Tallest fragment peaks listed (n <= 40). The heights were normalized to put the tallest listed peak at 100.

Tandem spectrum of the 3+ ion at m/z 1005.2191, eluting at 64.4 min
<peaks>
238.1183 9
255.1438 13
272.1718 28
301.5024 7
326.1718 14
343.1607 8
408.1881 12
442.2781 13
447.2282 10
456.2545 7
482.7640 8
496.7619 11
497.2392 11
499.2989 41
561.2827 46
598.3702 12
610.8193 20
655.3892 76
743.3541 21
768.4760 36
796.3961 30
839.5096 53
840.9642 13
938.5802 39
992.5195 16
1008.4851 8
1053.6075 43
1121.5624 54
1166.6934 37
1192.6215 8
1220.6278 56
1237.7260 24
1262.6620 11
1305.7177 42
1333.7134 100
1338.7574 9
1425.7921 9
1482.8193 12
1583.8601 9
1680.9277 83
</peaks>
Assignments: {"y2-NH3": 255.1438, "y2": 272.1718, "EPV internal": 326.1718, "PTGS internal": 343.1607, "y4": 442.2781, "b8^2": 447.2282, "b4": 456.2545, "b9^2": 496.7619, "y5": 499.2989, "b10^2": 561.2827, "y6": 598.3702, "b11^2": 610.8193, "y7": 655.3892, "y8": 768.4760, "b7": 796.3961, "y9": 839.5096, "y18^2": 840.9642, "y10": 938.5802, "b9": 992.5195, "y11": 1053.6075, "b10": 1121.5624, "y12": 1166.6934, "b11": 1220.6278, "y13": 1237.7260, "a12": 1305.7177, "b12": 1333.7134, "y16": 1482.8193, "y18": 1680.9277}
Proposed sequence: LGERPNEPVEVIPTGSTALDVALGVGGLPR
Match confidence: 0.99
Other contenders: nothing close
Mods: none | Monoisotopic mass: 3012.6244 Da | Error: +3.7 ppm | Matched intensity: 89% | Species: Streptomyces peucetius | Measured neutral mass: 3012.635 Da

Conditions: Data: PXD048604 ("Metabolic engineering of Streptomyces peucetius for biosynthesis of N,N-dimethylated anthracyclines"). The sample material stems from Streptomyces peucetius subsp. caesius. Peptides were produced with trypsin as the protease. Instrument: Q Exactive HF (fragmentation by HCD).